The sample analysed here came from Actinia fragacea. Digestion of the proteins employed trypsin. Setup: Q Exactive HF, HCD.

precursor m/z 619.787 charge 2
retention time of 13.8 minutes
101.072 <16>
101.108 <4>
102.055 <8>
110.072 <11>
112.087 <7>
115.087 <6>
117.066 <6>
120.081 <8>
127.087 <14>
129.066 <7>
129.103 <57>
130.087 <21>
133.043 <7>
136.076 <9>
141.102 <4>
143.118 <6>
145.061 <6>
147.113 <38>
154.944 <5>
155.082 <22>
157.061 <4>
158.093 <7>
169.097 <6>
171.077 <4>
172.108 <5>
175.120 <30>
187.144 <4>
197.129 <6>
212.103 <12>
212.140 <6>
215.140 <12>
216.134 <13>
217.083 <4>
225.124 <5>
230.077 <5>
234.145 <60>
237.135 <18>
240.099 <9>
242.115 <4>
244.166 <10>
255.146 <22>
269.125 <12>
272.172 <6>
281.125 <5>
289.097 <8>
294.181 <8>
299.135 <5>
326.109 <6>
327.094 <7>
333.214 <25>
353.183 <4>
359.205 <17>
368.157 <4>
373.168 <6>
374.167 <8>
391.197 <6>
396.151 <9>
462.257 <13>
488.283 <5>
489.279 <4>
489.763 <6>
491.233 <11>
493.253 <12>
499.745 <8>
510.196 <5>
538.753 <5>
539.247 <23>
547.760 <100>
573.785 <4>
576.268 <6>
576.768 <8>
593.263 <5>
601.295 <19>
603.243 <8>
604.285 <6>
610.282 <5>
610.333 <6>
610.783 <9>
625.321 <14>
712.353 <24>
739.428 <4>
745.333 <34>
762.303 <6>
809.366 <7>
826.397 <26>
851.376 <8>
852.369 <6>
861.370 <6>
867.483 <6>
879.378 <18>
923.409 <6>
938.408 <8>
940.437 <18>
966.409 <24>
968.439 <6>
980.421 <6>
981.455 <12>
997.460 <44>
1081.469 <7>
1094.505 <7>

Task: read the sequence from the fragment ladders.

The precursor, m/z 619.787 with charge state 2+, has neutral mass 1237.559 Da.

From a start of water plus a proton (19.018), the y ions read from the C-terminal end:
y1 147.113: +128.095 = K
y2 234.145: +87.032 = S
y3 333.214: +99.069 = V
y4 462.257: +129.043 = E
y5 625.321: +163.064 = Y
y6 712.353: +87.032 = S
y7 826.397: +114.044 = N
y8 940.437: +114.040 = N
y9 997.460: +57.023 = G
y10 1094.505: +97.045 = P
Final y -> MH+: 144.06 = tentatively G + S, order unknown

The b ladder begins at 1.007 (a proton) and is read from the N-terminus:
b2 145.061: +144.054 = tentatively G + S, order unknown
b3 242.115: +97.054 = P
b4 299.135: +57.020 = G

So far the sequence reads <144.054>PGNNSYEVSK, with masses in place of the unread parts.

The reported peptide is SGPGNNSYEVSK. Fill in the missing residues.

144.054 = SG (calculated 144.053)
Whole peptide: calculated 1237.557 Da, measured 1237.559.

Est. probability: 99%
Fragment matches:
101.108 immonium K
102.055 immonium E
117.066 a2
127.087 internal GP-CO
129.103 y1-H2O
130.087 y1-NH3
136.076 immonium Y
145.061 b2
147.113 y1
155.082 internal GP
212.103 internal GPG
216.134 y2-H2O
234.145 y2
242.115 b3
269.125 internal PGN
281.125 b4-H2O
299.135 b4
333.214 y3
396.151 b5-NH3
462.257 y4
510.196 b6-NH3
538.753 y10-H2O^2+
539.247 y10-NH3^2+
547.760 y10^2+
576.268 y11^2+
576.768 y11^2+ isotope
610.783 p-H2O^2+
625.321 y5
712.353 y6
809.366 y7-NH3
826.397 y7
923.409 y8-NH3
940.437 y8
997.460 y9
1094.505 y10